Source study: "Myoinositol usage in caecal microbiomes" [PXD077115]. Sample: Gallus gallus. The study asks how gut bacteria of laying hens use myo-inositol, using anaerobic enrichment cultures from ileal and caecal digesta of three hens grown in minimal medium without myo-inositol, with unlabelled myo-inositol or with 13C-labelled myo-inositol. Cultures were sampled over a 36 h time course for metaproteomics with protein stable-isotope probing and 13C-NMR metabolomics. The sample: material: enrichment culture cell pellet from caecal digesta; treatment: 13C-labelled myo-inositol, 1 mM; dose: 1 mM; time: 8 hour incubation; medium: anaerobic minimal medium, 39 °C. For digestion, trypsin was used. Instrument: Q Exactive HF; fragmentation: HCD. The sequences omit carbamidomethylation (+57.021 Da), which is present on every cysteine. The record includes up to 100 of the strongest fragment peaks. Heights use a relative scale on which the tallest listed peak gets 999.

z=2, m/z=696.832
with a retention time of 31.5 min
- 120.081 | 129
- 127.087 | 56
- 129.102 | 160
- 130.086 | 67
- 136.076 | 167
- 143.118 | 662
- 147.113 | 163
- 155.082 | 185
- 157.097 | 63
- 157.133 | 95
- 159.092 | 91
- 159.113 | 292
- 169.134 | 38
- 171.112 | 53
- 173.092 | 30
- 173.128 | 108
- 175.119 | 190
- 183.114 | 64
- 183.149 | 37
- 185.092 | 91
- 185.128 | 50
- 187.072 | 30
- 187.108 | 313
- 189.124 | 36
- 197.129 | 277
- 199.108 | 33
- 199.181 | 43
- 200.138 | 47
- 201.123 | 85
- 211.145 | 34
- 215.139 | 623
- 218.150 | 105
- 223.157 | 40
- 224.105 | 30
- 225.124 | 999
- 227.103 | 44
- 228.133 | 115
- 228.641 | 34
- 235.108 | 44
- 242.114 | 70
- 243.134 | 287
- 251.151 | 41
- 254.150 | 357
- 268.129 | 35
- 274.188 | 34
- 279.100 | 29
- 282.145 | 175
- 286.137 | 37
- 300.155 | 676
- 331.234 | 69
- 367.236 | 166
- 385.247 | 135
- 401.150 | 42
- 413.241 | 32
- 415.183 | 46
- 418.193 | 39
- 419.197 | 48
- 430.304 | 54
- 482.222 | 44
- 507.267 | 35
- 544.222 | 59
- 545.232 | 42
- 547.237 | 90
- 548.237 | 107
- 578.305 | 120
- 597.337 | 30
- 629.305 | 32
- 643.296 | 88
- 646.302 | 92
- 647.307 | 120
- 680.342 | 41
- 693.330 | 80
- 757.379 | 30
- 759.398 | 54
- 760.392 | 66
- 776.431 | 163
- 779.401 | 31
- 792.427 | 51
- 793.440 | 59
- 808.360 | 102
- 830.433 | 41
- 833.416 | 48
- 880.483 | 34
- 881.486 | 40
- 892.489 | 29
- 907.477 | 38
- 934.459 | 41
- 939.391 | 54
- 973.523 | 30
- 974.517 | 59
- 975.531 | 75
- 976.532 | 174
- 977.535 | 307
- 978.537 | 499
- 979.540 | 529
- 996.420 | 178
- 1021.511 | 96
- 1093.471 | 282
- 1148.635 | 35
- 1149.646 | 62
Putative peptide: SVLPGMDDAANFR (prob. 99%)
Mods: none; Chemical formula: C59H93N17O20S; Calculated monoisotopic mass: 1391.6503 Da; Matched intensity: 15%; Backbone bonds with an ion: 9 of 12; Source protein: Unconventional myosin-Ia (MYO1A, P47807); Neutral mass: 1391.649 Da; Order not fixed by the main ion series: S1-V2, A10-F12
Fragment annotation: {"b2": 187.108, "a2": 159.113, "y10": 1093.471, "y1": 175.119, "y9": 996.420, "imm(F)": 120.081, "y5": 578.305, "y7": 808.360, "y10++": 547.237, "y6": 693.330, "y8": 939.391, "y4": 507.267}